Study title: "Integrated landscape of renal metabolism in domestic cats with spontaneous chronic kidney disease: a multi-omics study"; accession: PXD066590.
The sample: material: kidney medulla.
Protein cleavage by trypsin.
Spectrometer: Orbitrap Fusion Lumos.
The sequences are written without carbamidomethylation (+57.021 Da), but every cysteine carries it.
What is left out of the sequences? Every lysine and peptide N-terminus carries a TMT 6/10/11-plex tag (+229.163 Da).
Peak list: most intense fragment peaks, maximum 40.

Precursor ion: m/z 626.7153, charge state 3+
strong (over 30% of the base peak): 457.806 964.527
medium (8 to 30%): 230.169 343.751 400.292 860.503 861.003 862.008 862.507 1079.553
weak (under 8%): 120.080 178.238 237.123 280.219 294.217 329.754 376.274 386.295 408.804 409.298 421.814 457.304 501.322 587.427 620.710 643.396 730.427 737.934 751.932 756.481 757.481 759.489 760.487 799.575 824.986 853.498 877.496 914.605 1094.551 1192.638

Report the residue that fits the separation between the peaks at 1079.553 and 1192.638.
The gap amounts to 113.085; the matching residue is leucine or isoleucine (L/I) at residue mass 113.084.

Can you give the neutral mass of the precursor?
1877.124 Da, found by subtracting 1.00728 from the m/z and multiplying the difference by 3.

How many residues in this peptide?
It contains 10 residues.

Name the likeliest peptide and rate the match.
KVLDDLTMQK 99%

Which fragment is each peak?
230.169 -> whole tag, 294.217 -> b1^2, 343.751 -> b2^2, 376.274 -> y1, 400.292 -> b3^2, 457.806 -> b4^2, 587.427 -> b1, 620.710 -> prec-H2O^3, 751.932 -> b9^2, 799.575 -> b3, 914.605 -> b4, 964.527 -> y6, 1079.553 -> y7, 1192.638 -> y8